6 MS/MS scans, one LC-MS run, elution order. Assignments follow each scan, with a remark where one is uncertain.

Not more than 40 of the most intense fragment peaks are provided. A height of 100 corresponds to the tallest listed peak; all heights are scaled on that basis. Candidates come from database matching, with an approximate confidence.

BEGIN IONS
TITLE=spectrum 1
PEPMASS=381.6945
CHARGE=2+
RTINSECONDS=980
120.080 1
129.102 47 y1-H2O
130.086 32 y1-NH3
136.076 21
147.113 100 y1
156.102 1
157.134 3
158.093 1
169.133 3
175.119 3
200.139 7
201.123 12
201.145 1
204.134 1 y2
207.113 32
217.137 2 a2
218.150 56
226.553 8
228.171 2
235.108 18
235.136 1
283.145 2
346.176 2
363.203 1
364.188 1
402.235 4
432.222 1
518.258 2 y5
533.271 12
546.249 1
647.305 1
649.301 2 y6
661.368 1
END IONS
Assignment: LMNAEGK 55%

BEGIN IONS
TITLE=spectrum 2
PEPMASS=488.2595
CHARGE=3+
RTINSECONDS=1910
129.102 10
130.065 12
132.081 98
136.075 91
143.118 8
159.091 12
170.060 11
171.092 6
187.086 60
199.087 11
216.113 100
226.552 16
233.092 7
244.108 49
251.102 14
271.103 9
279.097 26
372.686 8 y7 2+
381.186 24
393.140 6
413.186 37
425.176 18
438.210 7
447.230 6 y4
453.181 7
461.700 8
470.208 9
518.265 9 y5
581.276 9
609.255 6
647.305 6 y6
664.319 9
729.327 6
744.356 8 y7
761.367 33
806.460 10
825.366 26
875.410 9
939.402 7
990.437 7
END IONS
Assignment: KTGLTFAPEAGSQR 85%

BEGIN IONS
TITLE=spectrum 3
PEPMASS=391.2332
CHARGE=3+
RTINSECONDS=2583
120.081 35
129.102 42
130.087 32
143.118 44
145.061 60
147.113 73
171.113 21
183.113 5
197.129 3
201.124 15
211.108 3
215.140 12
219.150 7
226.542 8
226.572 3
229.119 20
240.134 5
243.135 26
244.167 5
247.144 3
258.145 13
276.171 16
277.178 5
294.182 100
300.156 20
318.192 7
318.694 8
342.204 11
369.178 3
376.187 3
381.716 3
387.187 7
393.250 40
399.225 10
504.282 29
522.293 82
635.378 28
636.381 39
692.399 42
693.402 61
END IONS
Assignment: unknown
Several fragments fit a peptide of similar m/z: SGIEVFK/2 at m/z 390.22, with b2 145.061, y1 147.113, b3 258.145, y2 294.182, b4 387.187, y3 393.250, y4 522.293, y5 635.378, y6 692.399

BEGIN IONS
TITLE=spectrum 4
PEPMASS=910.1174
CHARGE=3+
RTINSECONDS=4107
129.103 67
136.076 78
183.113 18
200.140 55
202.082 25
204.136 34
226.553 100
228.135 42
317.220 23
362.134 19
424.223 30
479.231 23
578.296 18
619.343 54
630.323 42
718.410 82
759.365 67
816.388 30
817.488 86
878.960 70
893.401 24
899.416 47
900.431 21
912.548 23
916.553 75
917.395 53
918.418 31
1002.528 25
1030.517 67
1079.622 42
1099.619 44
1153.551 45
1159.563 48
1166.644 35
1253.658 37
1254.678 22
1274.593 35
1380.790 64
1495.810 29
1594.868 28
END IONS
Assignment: unknown

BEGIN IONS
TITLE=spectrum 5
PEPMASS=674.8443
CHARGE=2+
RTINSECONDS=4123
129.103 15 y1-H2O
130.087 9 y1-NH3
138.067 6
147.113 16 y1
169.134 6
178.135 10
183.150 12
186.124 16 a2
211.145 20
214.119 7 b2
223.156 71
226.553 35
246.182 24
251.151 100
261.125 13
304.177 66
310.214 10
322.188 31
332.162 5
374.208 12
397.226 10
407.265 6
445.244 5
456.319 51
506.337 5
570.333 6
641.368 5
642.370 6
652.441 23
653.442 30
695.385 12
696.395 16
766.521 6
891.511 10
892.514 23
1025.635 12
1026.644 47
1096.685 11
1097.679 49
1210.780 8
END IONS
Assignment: NVIDSMNLSIDK 35% / VEDYSIAYIFK at M+1 20%
Probable co-eluting peptide: HLAPYLPVPIVK/2 at m/z 673.91, with y2 246.182, b2 251.151, b3 322.188, y4 456.319, y6 652.441, b6 695.385, b8 891.511, y9 1025.635

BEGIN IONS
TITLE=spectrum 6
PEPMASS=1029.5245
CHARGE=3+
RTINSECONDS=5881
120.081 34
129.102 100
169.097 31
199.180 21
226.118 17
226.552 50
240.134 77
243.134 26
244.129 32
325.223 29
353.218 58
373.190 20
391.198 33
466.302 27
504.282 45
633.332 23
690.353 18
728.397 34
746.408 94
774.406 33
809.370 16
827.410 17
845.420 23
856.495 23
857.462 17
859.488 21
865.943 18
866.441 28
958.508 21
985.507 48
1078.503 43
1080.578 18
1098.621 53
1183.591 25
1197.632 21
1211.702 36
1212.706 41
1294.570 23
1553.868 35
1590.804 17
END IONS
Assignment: no peptide assigned

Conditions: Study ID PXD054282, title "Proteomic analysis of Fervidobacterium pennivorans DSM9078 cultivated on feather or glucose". Source organism: Fervidobacterium pennivorans DSM 9078. Recorded for this sample: strain: DSM 9078; genome: CP003260. For digestion, trypsin was used. Spectra from Orbitrap Exploris 480.